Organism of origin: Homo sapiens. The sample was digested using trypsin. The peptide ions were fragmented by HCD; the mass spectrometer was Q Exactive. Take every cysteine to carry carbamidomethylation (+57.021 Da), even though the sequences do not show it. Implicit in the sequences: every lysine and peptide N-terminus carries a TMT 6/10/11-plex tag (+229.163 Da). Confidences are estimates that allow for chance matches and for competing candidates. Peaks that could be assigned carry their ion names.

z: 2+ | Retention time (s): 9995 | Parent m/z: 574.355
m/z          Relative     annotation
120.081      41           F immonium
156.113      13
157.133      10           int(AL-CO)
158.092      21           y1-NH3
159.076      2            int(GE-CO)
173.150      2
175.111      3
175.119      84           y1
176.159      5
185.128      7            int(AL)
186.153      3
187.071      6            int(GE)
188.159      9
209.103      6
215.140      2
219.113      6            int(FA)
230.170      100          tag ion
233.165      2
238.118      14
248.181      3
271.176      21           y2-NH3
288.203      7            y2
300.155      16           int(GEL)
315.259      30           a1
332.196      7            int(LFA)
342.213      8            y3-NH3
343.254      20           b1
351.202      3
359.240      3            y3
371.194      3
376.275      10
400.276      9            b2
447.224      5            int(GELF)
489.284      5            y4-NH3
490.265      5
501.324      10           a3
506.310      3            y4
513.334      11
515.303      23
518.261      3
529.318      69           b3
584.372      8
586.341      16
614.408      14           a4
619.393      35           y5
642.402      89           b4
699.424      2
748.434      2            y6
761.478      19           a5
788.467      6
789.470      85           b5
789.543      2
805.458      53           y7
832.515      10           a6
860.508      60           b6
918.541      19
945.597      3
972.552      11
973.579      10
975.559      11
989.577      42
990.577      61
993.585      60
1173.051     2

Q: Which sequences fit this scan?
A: IGELFALR, probability 99%

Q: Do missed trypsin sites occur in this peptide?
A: Zero.

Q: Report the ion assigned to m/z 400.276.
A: Peak at m/z 400.276, assigned b2: the first 2 residues (IG), charge 1+.

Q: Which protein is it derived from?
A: Required for meiotic nuclear division protein 1 homolog (RMND1, Q9NWS8), residues 353 to 360.

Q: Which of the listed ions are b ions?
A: b1, b2, b3, b4, b5 and b6.